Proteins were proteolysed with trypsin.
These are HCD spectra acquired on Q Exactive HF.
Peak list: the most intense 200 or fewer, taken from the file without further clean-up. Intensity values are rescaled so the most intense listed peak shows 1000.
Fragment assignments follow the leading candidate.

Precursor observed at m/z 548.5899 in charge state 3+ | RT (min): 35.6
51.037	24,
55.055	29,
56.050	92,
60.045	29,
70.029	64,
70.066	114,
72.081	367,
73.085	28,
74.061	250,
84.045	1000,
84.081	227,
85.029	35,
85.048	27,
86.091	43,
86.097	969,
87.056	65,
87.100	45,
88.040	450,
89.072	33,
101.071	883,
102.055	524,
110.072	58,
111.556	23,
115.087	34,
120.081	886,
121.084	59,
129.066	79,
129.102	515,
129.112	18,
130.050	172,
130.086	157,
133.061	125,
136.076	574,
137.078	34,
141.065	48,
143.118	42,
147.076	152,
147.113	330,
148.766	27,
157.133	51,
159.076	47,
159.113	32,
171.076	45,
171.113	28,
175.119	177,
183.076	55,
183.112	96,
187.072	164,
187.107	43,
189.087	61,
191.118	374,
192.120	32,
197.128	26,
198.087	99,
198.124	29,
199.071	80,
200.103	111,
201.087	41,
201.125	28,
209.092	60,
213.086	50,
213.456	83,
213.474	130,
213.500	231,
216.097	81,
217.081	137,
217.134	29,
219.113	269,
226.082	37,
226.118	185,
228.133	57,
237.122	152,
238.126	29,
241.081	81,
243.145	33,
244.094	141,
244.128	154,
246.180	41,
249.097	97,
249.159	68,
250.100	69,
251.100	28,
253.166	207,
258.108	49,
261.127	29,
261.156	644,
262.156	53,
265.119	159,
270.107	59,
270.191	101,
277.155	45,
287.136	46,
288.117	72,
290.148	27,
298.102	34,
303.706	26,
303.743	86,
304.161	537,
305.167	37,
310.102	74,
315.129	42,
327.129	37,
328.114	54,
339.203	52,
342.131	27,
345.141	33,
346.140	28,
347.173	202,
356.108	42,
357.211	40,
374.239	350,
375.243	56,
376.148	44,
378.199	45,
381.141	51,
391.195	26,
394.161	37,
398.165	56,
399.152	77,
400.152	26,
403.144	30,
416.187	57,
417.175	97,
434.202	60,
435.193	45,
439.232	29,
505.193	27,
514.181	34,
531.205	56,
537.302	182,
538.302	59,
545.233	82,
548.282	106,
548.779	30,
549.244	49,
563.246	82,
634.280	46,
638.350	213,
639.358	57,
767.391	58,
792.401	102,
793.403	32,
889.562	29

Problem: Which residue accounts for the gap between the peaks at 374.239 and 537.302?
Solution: Observed 163.063, residue mass 163.063, matched to tyrosine (Y).

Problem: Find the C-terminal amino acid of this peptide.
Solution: It is lysine (K).

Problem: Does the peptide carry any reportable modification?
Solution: No modifications to list.

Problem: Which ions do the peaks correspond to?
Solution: 147.113 (y1 +K) | 74.061 (y1++) | 261.156 (y2 +N) | 374.239 (y3 +L) | 537.302 (y4 +Y) | 638.350 (y5 +T) | 767.391 (y6 +E) | 219.113 (b2 +FA) | 347.173 (b3 +Q) | 434.202 (b4 +S) | 563.246 (b5 +E) | 634.280 (b6 +A) | 129.102 (y1-H2O) | 130.086 (y1-NH3) | 243.145 (y2-H2O) | 244.128 (y2-NH3) | 357.211 (y3-NH3) | 417.175 (b4-NH3) | 545.233 (b5-H2O) | 191.118 (a2) | 270.107 (internal SEA-H2O) | 287.136 (internal AQS) | 288.117 (internal SEA) | 315.129 (internal ADQ) | 327.129 (internal QSE-H2O) | 345.141 (internal QSE) | 376.148 (internal ETY-H2O) | 378.199 (internal TYL) | 391.195 (internal YLN) | 394.161 (internal ETY) | 403.144 (internal SEAD) | 60.045 (Imm-S) | 84.045 (Imm-E-H2O) | 84.081 (Imm-K-NH3) | 86.097 (Imm-L/I) | 87.056 (Imm-N) | 88.040 (Imm-D) | 101.071 (Imm-Q) | 102.055 (Imm-E) | 120.081 (Imm-F) | 136.076 (Imm-Y) | 85.048 (Imm-E-H2O 13C) | 87.100 (Imm-L/I 13C) | 121.084 (Imm-F 13C) | 137.078 (Imm-Y 13C) | 192.120 (a2 13C) | 262.156 (y2 13C) | 375.243 (y3 13C) | 538.302 (y4 13C) | 639.358 (y5 13C)

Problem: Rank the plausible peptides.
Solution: FAQSEADQETYLNK
Confidence in the match: 0.99

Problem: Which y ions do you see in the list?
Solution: y1, y2, y3, y4, y5 and y6.

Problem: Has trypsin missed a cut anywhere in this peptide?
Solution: None were missed.

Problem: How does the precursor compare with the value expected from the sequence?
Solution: Theoretical m/z 548.5898; mass error +0.2 ppm.

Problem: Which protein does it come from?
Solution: Methyl-accepting chemotaxis protein (FTRO_0060570, A0A3F3H0D2), residues 121 to 134.